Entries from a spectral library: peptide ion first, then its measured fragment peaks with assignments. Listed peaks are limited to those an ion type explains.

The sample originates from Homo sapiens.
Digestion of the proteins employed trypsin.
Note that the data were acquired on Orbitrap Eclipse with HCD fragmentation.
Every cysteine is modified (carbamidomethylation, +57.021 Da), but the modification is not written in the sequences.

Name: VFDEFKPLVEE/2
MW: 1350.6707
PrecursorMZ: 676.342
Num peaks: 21
120.081 100 immonium F
148.061 14 y1
183.149 11 int(PL-28)
201.123 7 int(VE-28)
211.145 16 int(PL)
217.082 7 int(DE-28)
219.150 33 a2
229.119 7 int(VE)
245.077 7 int(DE)
247.145 12 b2
259.094 22 y2-18
277.106 10 y2
310.214 9 int(PLV)
392.147 9 int(FDE)
586.314 15 y5
638.291 7 b5
667.846 8 p-17^2
714.417 9 y6
990.518 7 y8
1075.593 15 b9
1105.551 18 y9
Certainty: 99%